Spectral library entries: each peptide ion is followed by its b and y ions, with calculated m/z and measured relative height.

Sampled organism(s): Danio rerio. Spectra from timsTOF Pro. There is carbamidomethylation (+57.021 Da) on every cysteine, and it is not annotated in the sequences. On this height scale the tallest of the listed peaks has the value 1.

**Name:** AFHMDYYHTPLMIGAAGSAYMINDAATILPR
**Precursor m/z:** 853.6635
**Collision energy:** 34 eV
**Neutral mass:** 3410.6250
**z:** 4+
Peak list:
272.1717  0.529 "y(2)"
356.1717  0.541 "b(3)"
385.2558  0.424 "y(3)"
485.7694  0.247 "y(9)²⁺"
487.2122  0.271 "b(4)"
498.3398  0.376 "y(4)"
542.3115  0.129 "y(10)²⁺"
583.7398  0.553 "b(9)²⁺"
599.3875  1.000 "y(5)"
602.2391  0.776 "b(5)"
670.4246  0.376 "y(6)"
688.8082  0.565 "b(11)²⁺"
689.3634  0.447 "y(12)²⁺"
741.4617  0.600 "y(7)"
810.8705  0.800 "b(13)²⁺"
839.3812  0.259 "b(14)²⁺"
856.4887  0.635 "y(8)"
874.8998  0.682 "b(15)²⁺"
910.4184  0.106 "b(16)²⁺"
938.9291  0.271 "b(17)²⁺"
970.5316  0.600 "y(9)"
982.4451  0.306 "b(18)²⁺"
1017.9637  0.129 "b(19)²⁺"
1083.6157  0.224 "y(10)"
1099.4954  0.435 "b(20)²⁺"
1123.5873  0.718 "y(22)²⁺"
1165.0156  0.506 "b(21)²⁺"
1166.4724  0.435 "b(9)"
1214.6561  0.506 "y(11)"
1221.5576  0.494 "b(22)²⁺"
1242.6405  0.106 "y(24)²⁺"

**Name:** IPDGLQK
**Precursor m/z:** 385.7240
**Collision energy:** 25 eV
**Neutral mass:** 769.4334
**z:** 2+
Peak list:
275.1714  0.393 "y(2)"
326.1711  0.208 "b(3)"
383.1925  0.455 "b(4)"
388.2554  0.251 "y(3)"
445.2769  0.687 "y(4)"
496.2766  0.062 "b(5)"
560.3038  1.000 "y(5)"
624.3351  0.128 "b(6)"
657.3566  0.427 "y(6)"

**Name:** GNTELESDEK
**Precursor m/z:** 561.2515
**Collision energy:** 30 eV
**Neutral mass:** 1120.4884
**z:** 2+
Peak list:
273.1194  0.305 "b(3)"
276.1554  0.730 "y(2)"
391.1823  0.503 "y(3)"
478.2144  0.589 "y(4)"
515.2460  0.418 "b(5)"
607.2570  0.745 "y(5)"
720.3410  1.000 "y(6)"
731.3206  0.270 "b(7)"
849.3836  0.255 "y(7)"
950.4313  0.284 "y(8)"

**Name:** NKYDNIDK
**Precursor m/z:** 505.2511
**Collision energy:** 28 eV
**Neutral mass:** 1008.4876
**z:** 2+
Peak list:
243.1452  0.061 "b(2)"
262.1397  0.134 "y(2)"
375.2238  0.116 "y(3)"
406.2085  0.184 "b(3)"
489.2667  0.222 "y(4)"
521.2354  0.121 "b(4)"
604.2937  0.252 "y(5)"
635.2784  0.093 "b(5)"
748.3624  0.111 "b(6)"
767.3570  1.000 "y(6)"
863.3893  0.063 "b(7)"
895.4520  0.116 "y(7)"

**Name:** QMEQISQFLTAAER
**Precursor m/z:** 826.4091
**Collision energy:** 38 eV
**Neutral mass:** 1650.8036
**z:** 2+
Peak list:
375.1987  0.609 "y(3)"
389.1489  0.739 "b(3)"
446.2358  1.000 "y(4)"
517.2075  0.196 "b(4)"
547.2834  0.848 "y(5)"
630.2916  0.652 "b(5)"
660.3675  0.239 "y(6)"
717.3236  0.457 "b(6)"
807.4359  0.848 "y(7)"
935.4945  0.587 "y(8)"
992.4506  0.609 "b(8)"
1022.5266  0.196 "y(9)"
1135.6106  0.478 "y(10)"
1263.6692  0.239 "y(11)"

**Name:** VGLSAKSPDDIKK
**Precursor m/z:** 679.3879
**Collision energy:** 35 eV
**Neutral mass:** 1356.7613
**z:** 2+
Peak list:
270.1812  0.383 "b(3)"
275.2078  0.561 "y(2)"
357.2133  0.458 "b(4)"
388.2918  0.374 "y(3)"
428.2504  0.374 "b(5)"
503.3188  1.000 "y(4)"
556.3453  0.878 "b(6)"
618.3457  0.215 "y(5)"
643.3774  0.598 "b(7)"
715.3985  0.467 "y(6)"
802.4305  0.729 "y(7)"
855.4570  0.374 "b(9)"
930.5255  0.196 "y(8)"
970.4840  0.374 "b(10)"
1001.5626  0.383 "y(9)"
1083.5681  0.093 "b(11)"
1088.5946  0.196 "y(10)"
1258.7002  0.262 "y(12)"

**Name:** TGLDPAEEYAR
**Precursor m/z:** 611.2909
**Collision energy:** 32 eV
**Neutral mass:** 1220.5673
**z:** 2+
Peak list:
246.1561  0.239 "y(2)"
272.1605  0.119 "b(3)"
387.1874  0.293 "b(4)"
409.2194  0.348 "y(3)"
538.2620  0.259 "y(4)"
667.3046  0.169 "y(5)"
738.3417  0.328 "y(6)"
835.3945  1.000 "y(7)"
950.4214  0.353 "y(8)"
1063.5055  0.114 "y(9)"
1120.5270  0.055 "y(10)"

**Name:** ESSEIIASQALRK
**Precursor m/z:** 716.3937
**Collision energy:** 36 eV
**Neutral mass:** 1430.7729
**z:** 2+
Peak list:
303.2139  0.301 "y(2)"
304.1139  0.176 "b(3)"
416.2980  0.301 "y(3)"
433.1565  0.767 "b(4)"
487.3351  0.420 "y(4)"
546.2406  0.663 "b(5)"
615.3937  0.482 "y(5)"
659.3246  0.124 "b(6)"
702.4257  0.653 "y(6)"
730.3618  0.264 "b(7)"
773.4628  1.000 "y(7)"
817.3938  0.207 "b(8)"
886.5469  0.736 "y(8)"
999.6309  0.218 "y(9)"
1128.6736  0.181 "y(10)"
1215.7056  0.285 "y(11)"

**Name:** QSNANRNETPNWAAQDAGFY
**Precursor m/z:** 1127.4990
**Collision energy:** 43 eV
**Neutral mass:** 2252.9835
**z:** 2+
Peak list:
329.1496  1.000 "y(2)"
386.1711  0.312 "y(3)"
457.2082  0.312 "y(4)"
572.2351  0.531 "y(5)"
671.3220  0.406 "b(6)"
700.2937  0.344 "y(6)"
771.3308  0.812 "y(7)"
785.3649  0.141 "b(7)"
842.3679  0.625 "y(8)"
914.4075  0.531 "b(8)"
1015.4551  0.438 "b(9)"
1028.4473  0.766 "y(9)"
1239.5430  0.703 "y(11)"
1340.5906  0.547 "y(12)"
1412.6301  0.141 "b(12)"

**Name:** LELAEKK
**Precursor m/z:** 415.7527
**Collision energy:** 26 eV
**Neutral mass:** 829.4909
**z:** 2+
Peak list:
243.1339  0.410 "b(2)"
275.2078  0.492 "y(2)"
356.2180  0.361 "b(3)"
404.2504  0.467 "y(3)"
427.2551  0.295 "b(4)"
475.2875  0.467 "y(4)"
588.3715  1.000 "y(5)"
717.4141  0.361 "y(6)"

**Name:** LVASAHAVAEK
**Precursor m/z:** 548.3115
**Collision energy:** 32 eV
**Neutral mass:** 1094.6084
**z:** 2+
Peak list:
213.1598  0.299 "b(2)"
276.1554  0.254 "y(2)"
347.1925  0.522 "y(3)"
371.2289  0.224 "b(4)"
442.2660  0.604 "b(5)"
446.2609  0.664 "y(4)"
517.2980  0.485 "y(5)"
579.3250  0.284 "b(6)"
650.3621  0.276 "b(7)"
654.3569  0.433 "y(6)"
725.3940  0.075 "y(7)"
749.4305  0.179 "b(8)"
812.4261  1.000 "y(8)"
820.4676  0.388 "b(9)"
883.4632  0.463 "y(9)"
949.5101  0.067 "b(10)"
982.5316  0.216 "y(10)"

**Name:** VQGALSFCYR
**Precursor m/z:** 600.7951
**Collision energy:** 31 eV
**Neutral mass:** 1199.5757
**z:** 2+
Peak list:
228.1343  0.469 "b(2)"
285.1557  0.375 "b(3)"
338.1823  0.438 "y(2)"
356.1928  0.406 "b(4)"
498.2129  0.375 "y(3)"
645.2814  0.948 "y(4)"
732.3134  0.479 "y(5)"
845.3975  0.115 "y(6)"
916.4346  0.417 "y(7)"
973.4560  1.000 "y(8)"
1026.4713  0.260 "b(9)"
1101.5146  0.344 "y(9)"

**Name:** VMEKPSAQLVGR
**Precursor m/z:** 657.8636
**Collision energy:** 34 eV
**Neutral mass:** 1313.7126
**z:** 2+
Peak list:
231.1162  0.240 "b(2)"
232.1404  0.295 "y(2)"
331.2088  0.710 "y(3)"
360.1588  0.305 "b(3)"
444.2929  0.340 "y(4)"
488.2537  0.225 "b(4)"
572.3515  0.250 "y(5)"
585.3065  0.250 "b(5)"
643.3886  0.230 "y(6)"
672.3385  0.110 "b(6)"
730.4206  0.245 "y(7)"
743.3756  0.345 "b(7)"
827.4734  1.000 "y(8)"
871.4342  0.140 "b(8)"
955.5684  0.065 "y(9)"
984.5182  0.185 "b(9)"
1083.5867  0.175 "b(10)"
1084.6110  0.140 "y(10)"
1215.6514  0.050 "y(11)"